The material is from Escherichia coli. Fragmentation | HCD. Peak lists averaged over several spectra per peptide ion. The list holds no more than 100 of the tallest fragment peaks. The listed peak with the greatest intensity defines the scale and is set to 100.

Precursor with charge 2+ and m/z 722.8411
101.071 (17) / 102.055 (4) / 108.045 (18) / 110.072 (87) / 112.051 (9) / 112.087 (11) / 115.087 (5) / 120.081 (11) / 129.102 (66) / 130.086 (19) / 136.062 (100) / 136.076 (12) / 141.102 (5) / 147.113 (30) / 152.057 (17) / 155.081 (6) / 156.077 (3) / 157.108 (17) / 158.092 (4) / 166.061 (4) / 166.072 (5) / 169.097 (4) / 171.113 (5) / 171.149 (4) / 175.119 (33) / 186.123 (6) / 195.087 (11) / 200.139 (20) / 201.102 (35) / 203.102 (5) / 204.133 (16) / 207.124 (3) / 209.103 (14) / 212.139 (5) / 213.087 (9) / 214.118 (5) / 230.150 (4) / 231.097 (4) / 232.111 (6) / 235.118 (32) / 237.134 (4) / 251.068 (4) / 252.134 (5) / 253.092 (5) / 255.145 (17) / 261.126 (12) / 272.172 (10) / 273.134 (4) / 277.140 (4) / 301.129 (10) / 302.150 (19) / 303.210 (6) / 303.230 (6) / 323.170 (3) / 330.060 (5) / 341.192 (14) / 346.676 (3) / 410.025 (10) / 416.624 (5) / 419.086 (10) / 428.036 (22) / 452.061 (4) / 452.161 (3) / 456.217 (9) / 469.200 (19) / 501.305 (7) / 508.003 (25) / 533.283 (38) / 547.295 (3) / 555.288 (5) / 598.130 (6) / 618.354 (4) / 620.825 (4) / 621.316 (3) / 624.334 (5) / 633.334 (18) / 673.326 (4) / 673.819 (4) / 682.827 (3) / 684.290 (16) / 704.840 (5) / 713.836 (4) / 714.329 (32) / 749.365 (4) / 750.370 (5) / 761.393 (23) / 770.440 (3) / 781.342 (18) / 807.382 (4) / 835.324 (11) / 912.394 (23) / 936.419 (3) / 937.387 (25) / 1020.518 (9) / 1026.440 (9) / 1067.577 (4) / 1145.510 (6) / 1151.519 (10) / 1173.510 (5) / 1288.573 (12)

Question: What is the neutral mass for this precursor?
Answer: Subtract 1.00728 from the m/z and multiply the result by 2: 1443.668 Da.

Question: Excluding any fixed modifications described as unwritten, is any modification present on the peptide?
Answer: No reportable modification.

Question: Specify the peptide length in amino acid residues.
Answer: A total of 12 residues.

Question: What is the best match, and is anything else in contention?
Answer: RHMSGDIDNFPR, very strong, 99%

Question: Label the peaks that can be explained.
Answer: y(1) +R (175.119), y(2) +P (272.172), y(4) +NF (533.283), y(6) +ID (761.393), y(10) (1151.519), y(11) +H (1288.573), b(6) (684.290), b(8) +ID (912.394), b(9) +N (1026.440), b(10) +F (1173.510), y(1)-H2O (157.108), y(1)-NH3 (158.092), y(2)-NH3 (255.145), b(2)-NH3 (277.140), a(10) (1145.510), parent-H2O++ (713.836), parent-NH3++ (714.329), imm. H (110.072), imm. R-NH3 (112.087), imm. F (120.081)

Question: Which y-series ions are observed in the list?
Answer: y1, y2, y4, y6, y10 and y11.

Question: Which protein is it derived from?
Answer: Luciferase-like monooxygenase (yhbW, P0ADV5), residues 126 to 137.